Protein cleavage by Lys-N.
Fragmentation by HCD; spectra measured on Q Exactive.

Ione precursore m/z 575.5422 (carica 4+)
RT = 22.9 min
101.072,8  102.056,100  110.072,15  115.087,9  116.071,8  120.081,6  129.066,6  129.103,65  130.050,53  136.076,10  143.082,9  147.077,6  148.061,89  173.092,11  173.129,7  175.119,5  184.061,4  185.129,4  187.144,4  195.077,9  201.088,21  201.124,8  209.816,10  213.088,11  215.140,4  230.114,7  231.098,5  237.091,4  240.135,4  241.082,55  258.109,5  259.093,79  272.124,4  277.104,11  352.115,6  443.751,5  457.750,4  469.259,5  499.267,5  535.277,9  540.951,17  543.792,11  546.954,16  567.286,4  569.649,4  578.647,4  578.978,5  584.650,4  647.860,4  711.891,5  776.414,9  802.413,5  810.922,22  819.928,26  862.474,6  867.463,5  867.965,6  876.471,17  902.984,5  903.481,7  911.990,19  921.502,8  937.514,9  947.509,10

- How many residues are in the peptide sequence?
  A total of 20 residues.

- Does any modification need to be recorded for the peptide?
  No reportable modification.

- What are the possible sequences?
  * KKAHEETIKQTQESLAAEEE 0.99

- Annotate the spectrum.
  101.07 = Imm-Q, 102.06 = Imm-E, 110.07 = Imm-H, 115.09 = internal AA-CO, 129.10 = b2++, 130.05 = y1-H2O+, 143.08 = internal AA, 148.06 = y1+, 173.09 = internal AE-CO, 173.13 = internal SL-CO, 185.13 = internal LA, 187.14 = internal TI-CO, 201.09 = internal AE, 201.12 = internal SL, 213.09 = internal ET-H2O, 215.14 = internal TI, 230.11 = internal QT, 231.10 = internal ET, 258.11 = internal QE, 259.09 = y2-H2O+, 272.12 = internal AAE, 277.10 = y2+, 469.26 = b8++, 546.95 = b14+++, 584.65 = b15+++, 647.86 = b11++, 711.89 = b12++, 776.41 = b13++, 810.92 = b14-H2O++, 819.93 = b14++, 867.46 = b15-H2O++, 867.97 = b15-NH3++, 876.47 = b15++, 902.98 = b16-H2O++, 903.48 = b16-NH3++, 911.99 = b16++, 937.51 = b8+, 947.51 = b17++